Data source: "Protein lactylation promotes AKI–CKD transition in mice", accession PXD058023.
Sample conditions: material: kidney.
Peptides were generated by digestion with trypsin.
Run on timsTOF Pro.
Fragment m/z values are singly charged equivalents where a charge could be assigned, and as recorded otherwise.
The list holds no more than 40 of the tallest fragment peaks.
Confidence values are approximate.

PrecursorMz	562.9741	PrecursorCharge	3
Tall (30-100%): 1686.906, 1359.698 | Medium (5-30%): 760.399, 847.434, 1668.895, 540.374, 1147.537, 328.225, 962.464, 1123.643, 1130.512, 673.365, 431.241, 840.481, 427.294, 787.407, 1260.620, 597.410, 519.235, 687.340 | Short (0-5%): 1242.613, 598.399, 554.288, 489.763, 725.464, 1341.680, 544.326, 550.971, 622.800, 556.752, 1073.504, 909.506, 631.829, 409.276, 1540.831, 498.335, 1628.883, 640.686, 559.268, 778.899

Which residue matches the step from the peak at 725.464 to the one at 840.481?
The match is aspartate (D): gap 115.017, residue mass 115.027.

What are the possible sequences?
LK[hydroxyisobutyryl]VIGQDSSEIHFK
Match confidence: highly likely

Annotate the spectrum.
y3 (431.241), y4 (544.326), y5 (673.365), y6 (760.399), y7 (847.434), y8 (962.464), y10 (1147.537), y11 (1260.620), y12 (1359.698), y13^2 (787.407), b2 (328.225), b3 (427.294), b4 (540.374), b6 (725.464), b7 (840.481), b13 (1540.831), y9-17 (1073.504), y10-17 (1130.512), y11-18 (1242.613), y12-18 (1341.680), y13-17^2 (778.899), b3-18 (409.276), b8-18 (909.506), precursor (1686.906)

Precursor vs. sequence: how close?
Error +1.0 ppm vs. calculated m/z 562.9736.

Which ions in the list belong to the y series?
y3, y4, y5, y6, y7, y8, y10, y11, y12 and y13.

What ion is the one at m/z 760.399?
Ion: y6. m/z: 760.399. Corresponds to the last 6 residues (SEIHFK), charge 1+.